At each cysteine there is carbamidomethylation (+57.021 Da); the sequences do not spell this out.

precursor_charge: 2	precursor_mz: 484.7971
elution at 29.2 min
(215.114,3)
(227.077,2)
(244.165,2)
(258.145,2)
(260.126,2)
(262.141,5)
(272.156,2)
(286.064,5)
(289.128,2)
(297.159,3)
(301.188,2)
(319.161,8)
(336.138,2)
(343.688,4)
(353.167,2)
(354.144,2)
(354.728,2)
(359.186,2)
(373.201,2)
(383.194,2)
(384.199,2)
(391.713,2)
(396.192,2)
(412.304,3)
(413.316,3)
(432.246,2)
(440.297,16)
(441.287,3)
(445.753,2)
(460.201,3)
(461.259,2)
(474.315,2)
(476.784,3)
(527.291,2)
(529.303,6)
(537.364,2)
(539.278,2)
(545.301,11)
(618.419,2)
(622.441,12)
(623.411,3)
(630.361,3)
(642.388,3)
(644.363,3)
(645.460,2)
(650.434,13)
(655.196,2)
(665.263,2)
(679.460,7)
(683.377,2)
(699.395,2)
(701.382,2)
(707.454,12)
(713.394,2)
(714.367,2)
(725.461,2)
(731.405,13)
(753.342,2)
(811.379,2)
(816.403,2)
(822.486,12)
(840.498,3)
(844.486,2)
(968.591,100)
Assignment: RLGLPLGDK
Estimated confidence: very strong
Modified residues: none
Elemental formula: C43H77N13O12
Monoisotopic mass: 967.5815 Da
Precursor error: -1.9 ppm
Bonds covered: 7 of 8
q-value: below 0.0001
Protein match: Abi superfamily/CAAX amino terminal protease (CCNA_03885, A0A0H3IC28)
Residues: 93-101
Species: Caulobacter vibrioides
Measured neutral mass: 967.580 Da
Ion assignments:
262.141  y2 +DK
319.161  y3 +G
432.246  y4 +L
529.303  y5 +P
642.388  y6 +L
699.395  y7 +G
440.297  b4
650.434  b6 +PL
707.454  b7 +G
822.486  b8 +D
412.304  a4
622.441  a6
679.460  a7
968.591  precursor
383.194  internal-PLGD

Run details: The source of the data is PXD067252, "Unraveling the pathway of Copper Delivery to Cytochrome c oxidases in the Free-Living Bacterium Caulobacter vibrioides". Material from Caulobacter vibrioides NA1000 was analysed. Conditions of this sample: strain: NA1000; material: whole cells. Digestion protease: trypsin. Instrument: timsTOF Pro.